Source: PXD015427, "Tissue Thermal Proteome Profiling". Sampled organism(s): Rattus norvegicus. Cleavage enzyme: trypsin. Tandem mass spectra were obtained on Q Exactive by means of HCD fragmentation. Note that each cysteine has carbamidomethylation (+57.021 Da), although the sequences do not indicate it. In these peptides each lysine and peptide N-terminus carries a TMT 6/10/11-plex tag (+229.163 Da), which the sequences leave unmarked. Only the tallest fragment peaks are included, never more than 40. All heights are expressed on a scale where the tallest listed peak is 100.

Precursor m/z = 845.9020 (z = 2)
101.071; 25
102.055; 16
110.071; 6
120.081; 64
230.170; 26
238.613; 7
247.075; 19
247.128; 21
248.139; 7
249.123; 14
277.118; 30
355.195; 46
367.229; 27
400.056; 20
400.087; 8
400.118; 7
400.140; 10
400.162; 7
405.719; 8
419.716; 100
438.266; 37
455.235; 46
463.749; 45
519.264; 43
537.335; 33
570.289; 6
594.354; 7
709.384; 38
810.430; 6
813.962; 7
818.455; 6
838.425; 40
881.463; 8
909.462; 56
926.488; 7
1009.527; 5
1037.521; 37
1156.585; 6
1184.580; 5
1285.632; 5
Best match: HAVGDEAQFEMDI
Confidence: near certain, 99%
Competing matches: none
Modified residues: only the fixed ones | Elemental formula: C70[13C]4H112N17[15N]O25S | Calculated mass: 1689.7871 Da | Mass error: +1.4 ppm | Explained intensity: 78% | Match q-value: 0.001 | Organism: Rattus norvegicus | Observed mass: 1689.789 Da | Residues the ladder does not order: E10-M11, D12-I13
Matched peaks: 419.716 b6++, 120.081 imm. F, 909.462 b7, 455.235 b7++, 519.264 b8++, 838.425 b6, 709.384 b5, 438.266 b2, 1037.521 b8, 537.335 b3, 277.118 internal FE, 367.229 b1, 230.170 whole tag, 101.071 imm. Q, 247.128 y2, 247.075 internal MD, 102.055 imm. E, 249.123 internal FE-CO, 881.463 a7, 594.354 b4, 810.430 a6, 110.071 imm. H, 1009.527 a8, 1184.580 b9